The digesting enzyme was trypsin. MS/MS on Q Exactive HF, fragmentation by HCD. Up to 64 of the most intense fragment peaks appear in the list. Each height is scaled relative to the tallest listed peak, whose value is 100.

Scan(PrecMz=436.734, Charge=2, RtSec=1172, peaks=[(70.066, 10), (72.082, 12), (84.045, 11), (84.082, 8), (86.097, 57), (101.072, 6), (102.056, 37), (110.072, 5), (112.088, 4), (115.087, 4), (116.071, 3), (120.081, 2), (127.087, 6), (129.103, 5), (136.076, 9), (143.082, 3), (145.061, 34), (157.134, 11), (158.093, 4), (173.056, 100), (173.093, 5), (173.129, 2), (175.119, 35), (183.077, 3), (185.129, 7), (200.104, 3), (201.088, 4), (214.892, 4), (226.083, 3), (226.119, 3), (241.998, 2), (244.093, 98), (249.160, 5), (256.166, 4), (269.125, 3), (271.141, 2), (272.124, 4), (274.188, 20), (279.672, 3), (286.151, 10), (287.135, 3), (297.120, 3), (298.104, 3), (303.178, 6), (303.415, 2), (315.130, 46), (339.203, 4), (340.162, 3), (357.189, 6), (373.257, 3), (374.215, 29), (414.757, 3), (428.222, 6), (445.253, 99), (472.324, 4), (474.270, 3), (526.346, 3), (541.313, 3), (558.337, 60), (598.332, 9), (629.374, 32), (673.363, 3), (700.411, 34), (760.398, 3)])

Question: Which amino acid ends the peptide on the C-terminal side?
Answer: R, that is, arginine.

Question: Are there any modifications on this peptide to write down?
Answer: The answer is yes: carbamylation on the N-terminus.

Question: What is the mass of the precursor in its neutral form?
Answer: Multiplying (m/z − 1.00728) by 2 gives a neutral mass of 871.453 Da.

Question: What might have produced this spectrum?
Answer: (+43.01)-EAAIAAQR
ID confidence: highly likely

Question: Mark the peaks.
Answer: {"175.119": "y(1)+", "303.178": "y(2)+", "374.215": "y(3)+", "445.253": "y(4)+", "558.337": "y(5)+", "279.672": "y(5)++", "629.374": "y(6)+", "700.411": "y(7)+", "173.056": "b(1)+", "244.093": "b(2)+", "315.130": "b(3)+", "158.093": "y(1)-NH3+", "286.151": "y(2)-NH3+", "357.189": "y(3)-NH3+", "541.313": "y(5)-NH3+", "226.083": "b(2)-H2O+", "297.120": "b(3)-H2O+", "145.061": "a(1)+", "287.135": "a(3)+", "115.087": "int. AA-CO", "143.082": "int. AA", "157.134": "int. AI-CO", "185.129": "int. AI", "200.104": "int. AQ", "256.166": "int. AAI", "271.141": "int. AAQ", "84.045": "immonium E-H2O", "86.097": "immonium L/I", "101.072": "immonium Q", "102.056": "immonium E", "112.088": "immonium R-NH3"}

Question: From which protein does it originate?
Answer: Putative Outer membrane efflux protein (NITINOP_0490, A0A0S4KQM6), residues 271 to 278 (shared; other genes: 2).

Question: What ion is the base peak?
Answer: What appears at m/z 173.056 is b(1)+, namely the first residue (E), charge 1+.